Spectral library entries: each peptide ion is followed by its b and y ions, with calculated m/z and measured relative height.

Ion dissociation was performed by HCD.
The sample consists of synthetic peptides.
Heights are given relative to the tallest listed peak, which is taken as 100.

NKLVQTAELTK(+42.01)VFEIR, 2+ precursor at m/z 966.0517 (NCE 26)
175.119/16% "y1"
243.145/36% "b2"
288.203/16% "y2"
356.229/61% "b3"
417.246/14% "y3"
455.298/68% "b4"
564.314/23% "y4"
583.356/19% "b5"
663.382/18% "y5"
684.404/17% "b6"
755.441/18% "b7"
833.488/13% "y6"
884.484/7% "b8"
909.030/16% "y15^2"
934.536/35% "y7"
997.568/15% "b9"
1047.620/23% "y8"
1176.662/50% "y9"
1247.699/56% "y10"
1348.747/69% "y11"
1367.789/7% "b12"
1476.806/100% "y12"
1575.874/84% "y13"
1688.958/43% "y14"

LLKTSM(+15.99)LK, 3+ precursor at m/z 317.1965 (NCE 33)
147.113/51% "y1"
227.175/2% "b2"
260.197/39% "y2"
362.207/16% "y6^2"
407.232/20% "y3"
494.264/34% "y4"
595.312/100% "y5"
723.407/16% "y6"

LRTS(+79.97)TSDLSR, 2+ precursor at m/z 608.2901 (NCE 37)
175.119/52% "y1"
262.151/8% "y2"
270.192/20% "b2"
371.240/4% "b3"
375.235/100% "y3"
490.262/7% "y4"
577.294/16% "y5"
678.342/26% "y6"
841.345/14% "b7"
954.429/3% "b8"

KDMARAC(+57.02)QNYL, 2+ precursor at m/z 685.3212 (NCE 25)
132.102/3% "y1"
244.129/6% "b2"
295.165/12% "y2"
481.221/4% "b8^2"
538.242/37% "b9^2"
563.760/11% "y9^2"
602.308/5% "b5"
619.774/100% "b10^2"
833.376/4% "b7"
924.436/4% "y7"
961.434/9% "b8"
995.473/3% "y8"
1075.477/11% "b9"
1126.513/9% "y9"
1241.540/15% "y10"

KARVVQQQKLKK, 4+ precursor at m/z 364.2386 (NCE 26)
147.113/26% "y1"
275.208/12% "y2"
341.722/10% "b6^2"
388.292/24% "y3"
405.751/10% "b7^2"
436.614/40% "b11^3"
442.617/100% "y11^3"
516.387/10% "y4"
533.828/5% "b9^2"
590.370/19% "b10^2"

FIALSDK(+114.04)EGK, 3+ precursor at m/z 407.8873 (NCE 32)
147.113/16% "y1"
204.134/25% "y2"
261.160/27% "b2"
332.197/14% "b3"
333.177/17% "y3"
445.733/6% "y7^2"
575.315/19% "y4"
690.342/18% "y5"
777.374/100% "y6"
890.458/13% "y7"
961.495/7% "y8"

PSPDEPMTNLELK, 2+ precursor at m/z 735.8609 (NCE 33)
147.113/17% "y1"
185.092/47% "b2"
260.197/21% "y2"
389.239/6% "y3"
397.172/7% "b4"
473.257/10% "y8^2"
502.324/6% "y4"
526.214/11% "b5"
616.366/9% "y5"
643.818/60% "y11^2"
687.334/14% "y12^2"
717.414/13% "y6"
848.455/10% "y7"
945.507/100% "y8"
969.398/2% "b9"
1074.550/20% "y9"
1082.482/1% "b10"
1189.577/20% "y10"
1211.525/2% "b11"
1286.630/25% "y11"
1373.662/6% "y12"

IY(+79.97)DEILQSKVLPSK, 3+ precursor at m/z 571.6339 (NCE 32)
147.113/28% "y1"
234.145/17% "y2"
331.198/93% "y3"
336.226/3% "y6^2"
357.121/34% "b2"
379.742/10% "y7^2"
443.771/4% "y8^2"
444.282/29% "y4"
472.148/19% "b3"
500.314/17% "y9^2"
543.350/20% "y5"
556.856/7% "y10^2"
585.776/3% "b9^2"
601.191/100% "b4"
621.377/5% "y11^2"
635.310/15% "b10^2"
671.445/13% "y6"
678.890/24% "y12^2"
691.852/8% "b11^2"
714.275/52% "b5"
758.477/42% "y7"
800.405/34% "y13^2"
827.359/12% "b6"
886.536/25% "y8"
955.417/5% "b7"
999.620/19% "y9"
1042.449/3% "b8"
1112.704/3% "y10"
1269.613/11% "b10"
1382.697/3% "b11"

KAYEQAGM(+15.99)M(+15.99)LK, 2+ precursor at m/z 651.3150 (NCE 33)
147.113/100% "y1"
200.139/59% "b2"
260.197/56% "y2"
363.203/33% "b3"
374.685/22% "b7^2"
407.232/26% "y3"
448.203/56% "b8^2"
492.245/22% "b4"
611.289/67% "y5"
682.326/52% "y6"
691.341/33% "b6"
748.362/48% "b7"
810.385/26% "y7"
895.398/41% "b8"
939.427/22% "y8"
1102.491/67% "y9"
1155.517/26% "b10"
1173.528/33% "y10"

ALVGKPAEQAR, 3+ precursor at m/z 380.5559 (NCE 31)
175.119/6% "y1"
185.128/11% "b2"
246.156/2% "y2"
336.177/21% "y6^2"
374.215/5% "y3"
400.225/4% "y7^2"
428.735/3% "y8^2"
478.270/3% "y9^2"
503.257/7% "y4"
574.294/12% "y5"
671.347/100% "y6"
799.442/1% "y7"
856.464/4% "y8"